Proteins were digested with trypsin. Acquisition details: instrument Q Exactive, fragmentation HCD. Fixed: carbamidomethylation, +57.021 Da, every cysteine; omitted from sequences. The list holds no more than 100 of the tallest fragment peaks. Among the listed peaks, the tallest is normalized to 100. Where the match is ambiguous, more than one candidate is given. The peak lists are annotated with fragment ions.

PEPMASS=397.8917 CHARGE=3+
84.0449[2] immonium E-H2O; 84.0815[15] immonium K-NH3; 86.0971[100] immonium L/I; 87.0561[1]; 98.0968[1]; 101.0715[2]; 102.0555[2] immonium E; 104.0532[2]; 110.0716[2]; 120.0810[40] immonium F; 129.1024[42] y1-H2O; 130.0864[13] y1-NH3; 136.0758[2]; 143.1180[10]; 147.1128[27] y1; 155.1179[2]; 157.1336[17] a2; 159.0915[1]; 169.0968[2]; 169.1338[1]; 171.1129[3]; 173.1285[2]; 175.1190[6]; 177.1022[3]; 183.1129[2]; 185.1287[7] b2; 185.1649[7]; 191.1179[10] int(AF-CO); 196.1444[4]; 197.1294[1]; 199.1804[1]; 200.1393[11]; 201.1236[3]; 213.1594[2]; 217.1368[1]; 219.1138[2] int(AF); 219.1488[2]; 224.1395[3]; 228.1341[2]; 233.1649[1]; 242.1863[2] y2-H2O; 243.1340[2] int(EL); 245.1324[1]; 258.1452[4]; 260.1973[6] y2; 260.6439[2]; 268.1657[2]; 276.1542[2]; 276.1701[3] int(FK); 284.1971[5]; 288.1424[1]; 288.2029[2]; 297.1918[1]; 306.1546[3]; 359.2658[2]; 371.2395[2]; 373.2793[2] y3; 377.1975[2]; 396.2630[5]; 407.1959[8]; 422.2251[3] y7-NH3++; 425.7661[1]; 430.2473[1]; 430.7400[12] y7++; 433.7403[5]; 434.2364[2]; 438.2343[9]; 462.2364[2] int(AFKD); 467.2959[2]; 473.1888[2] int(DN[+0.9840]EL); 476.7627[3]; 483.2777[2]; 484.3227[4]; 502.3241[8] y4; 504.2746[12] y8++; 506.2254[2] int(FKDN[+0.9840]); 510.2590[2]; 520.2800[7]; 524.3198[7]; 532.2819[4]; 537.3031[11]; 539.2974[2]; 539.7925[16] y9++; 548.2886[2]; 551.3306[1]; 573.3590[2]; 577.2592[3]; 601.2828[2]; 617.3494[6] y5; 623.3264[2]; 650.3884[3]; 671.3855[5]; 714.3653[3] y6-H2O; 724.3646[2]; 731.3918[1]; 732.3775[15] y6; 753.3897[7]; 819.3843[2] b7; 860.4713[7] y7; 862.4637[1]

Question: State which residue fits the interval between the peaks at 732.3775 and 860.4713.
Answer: A difference of 128.0938 is observed; it matches lysine (K), residue mass 128.0950.

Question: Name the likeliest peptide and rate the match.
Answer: LAFKDN[+0.9840]ELIK
Posterior probability: 99%

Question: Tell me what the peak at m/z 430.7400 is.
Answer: The peak at m/z 430.7400 comes from y7++, that is, the last 7 residues (KDNELIK), charge 2+.

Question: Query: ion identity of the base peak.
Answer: Peak at m/z 86.0971, assigned immonium L/I: the immonium ion of leucine or isoleucine.

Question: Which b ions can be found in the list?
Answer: b2 and b7.

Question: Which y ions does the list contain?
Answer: y1, y2, y3, y4, y5, y6, y7, y8 and y9.